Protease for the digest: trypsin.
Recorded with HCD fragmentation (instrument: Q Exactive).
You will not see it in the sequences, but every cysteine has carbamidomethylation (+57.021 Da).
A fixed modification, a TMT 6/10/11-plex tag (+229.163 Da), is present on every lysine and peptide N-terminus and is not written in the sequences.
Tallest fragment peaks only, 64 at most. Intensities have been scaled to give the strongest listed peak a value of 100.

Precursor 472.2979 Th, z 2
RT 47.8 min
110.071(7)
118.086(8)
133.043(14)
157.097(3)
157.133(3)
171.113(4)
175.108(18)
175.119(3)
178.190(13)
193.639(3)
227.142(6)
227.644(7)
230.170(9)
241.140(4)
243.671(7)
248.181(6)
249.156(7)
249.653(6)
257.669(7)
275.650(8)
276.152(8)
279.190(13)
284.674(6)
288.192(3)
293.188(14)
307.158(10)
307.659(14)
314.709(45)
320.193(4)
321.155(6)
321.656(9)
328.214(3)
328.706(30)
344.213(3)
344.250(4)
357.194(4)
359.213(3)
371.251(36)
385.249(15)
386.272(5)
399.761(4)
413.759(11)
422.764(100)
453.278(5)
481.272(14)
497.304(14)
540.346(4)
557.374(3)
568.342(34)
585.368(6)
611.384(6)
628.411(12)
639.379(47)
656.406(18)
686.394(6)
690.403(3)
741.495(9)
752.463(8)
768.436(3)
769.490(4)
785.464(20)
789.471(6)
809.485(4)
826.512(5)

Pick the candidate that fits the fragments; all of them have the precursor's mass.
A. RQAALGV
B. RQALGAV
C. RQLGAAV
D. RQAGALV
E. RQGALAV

Best fit: A
Matched b and y ion counts: 11 for A, 5 for B, 4 for C, 5 for D and 4 for E.

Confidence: very likely
Matched peaks:
639.379  b(4)-NH3
568.342  b(3)-NH3
328.706  b(4)++
656.406  b(4)
175.108  y(2)
385.249  b(5)++
497.304  b(2)-NH3
628.411  a(4)
413.759  b(6)++
741.495  a(5)
230.170  whole tag
118.086  y(1)
752.463  b(5)-NH3
585.368  b(3)
386.272  b(1)
826.512  b(6)
769.490  b(5)
809.485  b(6)-NH3
320.193  b(4)-NH3++
557.374  a(3)
157.097  y(2)-H2O
288.192  y(3)